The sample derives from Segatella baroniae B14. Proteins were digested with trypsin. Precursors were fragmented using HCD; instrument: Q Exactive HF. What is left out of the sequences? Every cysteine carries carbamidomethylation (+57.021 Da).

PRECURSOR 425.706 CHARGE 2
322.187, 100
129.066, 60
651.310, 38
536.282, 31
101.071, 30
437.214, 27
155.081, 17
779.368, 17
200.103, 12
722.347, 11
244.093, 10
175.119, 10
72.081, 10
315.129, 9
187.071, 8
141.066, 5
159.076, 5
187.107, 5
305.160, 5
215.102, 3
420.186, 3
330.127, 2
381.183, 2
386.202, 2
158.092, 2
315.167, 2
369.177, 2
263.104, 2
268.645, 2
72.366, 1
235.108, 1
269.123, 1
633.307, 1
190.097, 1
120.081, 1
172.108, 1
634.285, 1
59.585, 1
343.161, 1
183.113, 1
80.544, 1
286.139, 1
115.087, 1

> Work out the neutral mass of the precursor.
849.397 Da = 2 × (m/z − 1.00728).

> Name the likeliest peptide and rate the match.
AGADVDFR
Conf.: firm, 99%
Other candidates: none in contention

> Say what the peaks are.
175.119 is y(1) | 322.187 is y(2) | 437.214 is y(3) | 536.282 is y(4) | 268.645 is y(4)++ | 651.310 is y(5) | 722.347 is y(6) | 779.368 is y(7) | 129.066 is b(2) | 200.103 is b(3) | 315.129 is b(4) | 158.092 is y(1)-NH3 | 305.160 is y(2)-NH3 | 420.186 is y(3)-NH3 | 634.285 is y(5)-NH3 | 381.183 is y(7)-H2O++ | 101.071 is a(2) | 172.108 is a(3) | 159.076 is internal AD-CO | 187.071 is internal AD | 187.107 is internal DV-CO | 215.102 is internal DV | 235.108 is internal DF-CO | 244.093 is internal GAD | 263.104 is internal DF | 286.139 is internal ADV | 330.127 is internal DVD | 343.161 is internal GADV | 72.081 is imm. V | 120.081 is imm. F

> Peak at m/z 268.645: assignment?
m/z 268.645 is due to y(4)++, that is, the last 4 residues (VDFR), charge 2+.

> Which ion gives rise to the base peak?
The peak at m/z 322.187 belongs to y(2), i.e. the last 2 residues (FR), charge 1+.